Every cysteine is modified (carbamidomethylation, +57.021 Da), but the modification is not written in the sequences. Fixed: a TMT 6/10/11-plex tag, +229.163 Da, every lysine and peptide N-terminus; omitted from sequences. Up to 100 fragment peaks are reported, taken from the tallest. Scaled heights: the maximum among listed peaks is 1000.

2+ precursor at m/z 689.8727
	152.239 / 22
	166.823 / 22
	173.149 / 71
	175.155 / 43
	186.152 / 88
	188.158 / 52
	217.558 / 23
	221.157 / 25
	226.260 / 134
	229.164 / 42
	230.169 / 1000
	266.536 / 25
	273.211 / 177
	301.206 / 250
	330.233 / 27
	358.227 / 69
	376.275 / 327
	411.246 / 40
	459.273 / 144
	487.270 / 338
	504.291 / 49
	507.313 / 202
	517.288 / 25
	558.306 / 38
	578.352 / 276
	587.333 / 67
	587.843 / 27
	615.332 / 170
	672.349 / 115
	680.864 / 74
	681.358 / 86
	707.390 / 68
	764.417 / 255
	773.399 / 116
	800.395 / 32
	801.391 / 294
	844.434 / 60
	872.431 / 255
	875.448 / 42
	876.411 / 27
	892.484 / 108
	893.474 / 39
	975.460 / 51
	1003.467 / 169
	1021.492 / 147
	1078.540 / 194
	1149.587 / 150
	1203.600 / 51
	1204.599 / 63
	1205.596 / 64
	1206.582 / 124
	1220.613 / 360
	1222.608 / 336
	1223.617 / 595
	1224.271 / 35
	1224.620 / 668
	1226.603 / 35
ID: AGEQGEAMK
Match confidence: 99%
Runners-up: none
Modified residues: only the fixed ones
Chemical formula: C52[13C]8H101N13[15N]2O19S
Mass error: -1.4 ppm
Cleavages seen: 8 of 8
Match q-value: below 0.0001
From protein: Protein PRRC2B (PRRC2B, Q5JSZ5)
Position in protein: 1522-1530
Observed mass: 1377.731 Da
Order taken from the database: none
Ions assigned: [(376.275, "y1"), (507.313, "y2"), (578.352, "y3"), (707.390, "y4"), (764.417, "y5"), (1078.540, "y8"), (301.206, "b1"), (358.227, "b2"), (487.270, "b3"), (615.332, "b4"), (672.349, "b5"), (801.391, "b6"), (872.431, "b7"), (1003.467, "b8"), (875.448, "y6-NH3"), (273.211, "a1"), (330.233, "a2"), (459.273, "a3"), (587.333, "a4"), (773.399, "a6"), (844.434, "a7"), (680.864, "prec-H2O(2+)"), (681.358, "prec-NH3(2+)"), (230.169, "intact tag")]

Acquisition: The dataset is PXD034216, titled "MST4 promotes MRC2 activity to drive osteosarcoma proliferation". The biological material was derived from Homo sapiens. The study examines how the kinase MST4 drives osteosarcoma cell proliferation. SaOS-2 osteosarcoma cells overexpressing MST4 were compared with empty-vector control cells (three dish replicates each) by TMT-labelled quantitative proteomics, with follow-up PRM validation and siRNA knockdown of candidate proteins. Sample details: strain: SaOS-2; material: osteosarcoma cells; tmt mix: MST4 overexpression and empty vector control, three replicates each. The proteins were cleaved with trypsin. Acquisition: HCD on Orbitrap Fusion.